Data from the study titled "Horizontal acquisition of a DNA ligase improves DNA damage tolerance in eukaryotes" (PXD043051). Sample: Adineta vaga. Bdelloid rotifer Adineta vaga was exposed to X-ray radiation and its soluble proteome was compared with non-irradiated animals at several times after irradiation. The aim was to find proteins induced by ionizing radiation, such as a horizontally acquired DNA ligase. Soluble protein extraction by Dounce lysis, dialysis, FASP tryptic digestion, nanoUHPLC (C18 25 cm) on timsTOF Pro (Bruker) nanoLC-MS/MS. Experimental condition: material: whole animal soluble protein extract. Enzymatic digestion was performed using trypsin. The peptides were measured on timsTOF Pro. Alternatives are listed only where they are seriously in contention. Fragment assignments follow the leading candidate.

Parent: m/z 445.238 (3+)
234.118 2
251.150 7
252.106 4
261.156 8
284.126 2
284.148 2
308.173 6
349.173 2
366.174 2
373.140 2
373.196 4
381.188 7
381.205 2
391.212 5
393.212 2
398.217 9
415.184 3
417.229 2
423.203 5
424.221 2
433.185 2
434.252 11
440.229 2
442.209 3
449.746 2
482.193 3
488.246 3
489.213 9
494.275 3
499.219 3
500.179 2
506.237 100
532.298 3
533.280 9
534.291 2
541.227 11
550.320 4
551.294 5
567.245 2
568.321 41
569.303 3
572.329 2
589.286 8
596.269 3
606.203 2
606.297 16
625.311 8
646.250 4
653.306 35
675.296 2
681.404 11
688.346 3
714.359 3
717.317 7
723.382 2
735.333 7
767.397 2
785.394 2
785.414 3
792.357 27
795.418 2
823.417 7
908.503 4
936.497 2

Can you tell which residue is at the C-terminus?
Residue: lysine (K).

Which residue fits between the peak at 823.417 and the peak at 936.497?
The spacing of 113.080 matches leucine or isoleucine (L/I), whose residue mass is 113.084.

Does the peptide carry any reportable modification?
No modification to report.

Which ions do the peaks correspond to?
261.16 -> y2 +NK; 398.22 -> y3 +H; 568.32 -> y5 +GL; 681.40 -> y6 +L; 391.21 -> b3 +RFS; 506.24 -> b4 +D; 653.31 -> b5 +F; 823.42 -> b7 +LG; 936.50 -> b8 +L; 381.19 -> y3-NH3; 494.28 -> y4-NH3; 551.29 -> y5-NH3; 373.20 -> b3-H2O; 489.21 -> b4-NH3; 625.31 -> a5; 795.42 -> a7; 908.50 -> a8; 251.15 -> int LH; 308.17 -> int GLH

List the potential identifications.
RFSDFLGLHNK
Reliability: very strong
Also possible: none

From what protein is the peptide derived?
PX domain-containing protein (EDS130_LOCUS9420, A0A813Z6K1, Adineta ricciae), residues 178 to 188; number of other genes with the same peptide: 1.